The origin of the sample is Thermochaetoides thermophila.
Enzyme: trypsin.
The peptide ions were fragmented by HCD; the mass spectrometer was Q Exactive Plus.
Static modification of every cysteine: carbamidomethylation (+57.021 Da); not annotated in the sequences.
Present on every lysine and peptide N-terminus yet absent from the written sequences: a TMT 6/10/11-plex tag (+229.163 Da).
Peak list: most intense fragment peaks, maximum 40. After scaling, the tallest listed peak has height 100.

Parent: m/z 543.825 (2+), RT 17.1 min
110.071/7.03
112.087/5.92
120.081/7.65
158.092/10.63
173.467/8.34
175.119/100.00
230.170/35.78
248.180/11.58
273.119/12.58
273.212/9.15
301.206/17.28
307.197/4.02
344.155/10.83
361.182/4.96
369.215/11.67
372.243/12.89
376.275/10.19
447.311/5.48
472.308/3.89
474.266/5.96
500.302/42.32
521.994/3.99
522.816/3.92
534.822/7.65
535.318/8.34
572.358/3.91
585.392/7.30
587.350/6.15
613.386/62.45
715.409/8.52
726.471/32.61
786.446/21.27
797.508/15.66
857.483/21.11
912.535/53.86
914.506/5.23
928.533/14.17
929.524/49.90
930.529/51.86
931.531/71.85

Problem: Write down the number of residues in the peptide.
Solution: Peptide length = 8 residues.

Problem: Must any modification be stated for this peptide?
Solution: No reportable modification.

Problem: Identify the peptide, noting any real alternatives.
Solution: AAQLLADR, probability 0.99

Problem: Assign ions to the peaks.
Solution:
- imm(R-NH3), 112.09
- y1-NH3, 158.09
- y1, 175.12
- whole tag, 230.17
- y2-NH3, 273.12
- a1, 273.21
- b1, 301.21
- y3-NH3, 344.16
- y3, 361.18
- b2, 372.24
- a3, 472.31
- y4, 474.27
- b3, 500.30
- precursor-H2O^2, 534.82
- precursor-NH3^2, 535.32
- a4, 585.39
- y5, 587.35
- b4, 613.39
- y6, 715.41
- b5, 726.47
- y7, 786.45
- b6, 797.51
- b7, 912.54

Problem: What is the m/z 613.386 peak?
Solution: That's b4 at m/z 613.386, in other words the first 4 residues (AAQL), charge 1+.

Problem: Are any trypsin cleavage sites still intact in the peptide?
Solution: No, none.

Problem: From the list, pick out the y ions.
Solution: y1, y3, y4, y5, y6 and y7.

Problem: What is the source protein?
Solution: AP-1 complex subunit gamma (CTHT_0067850, G0SGW9, Chaetomium thermophilum), residues 178 to 185.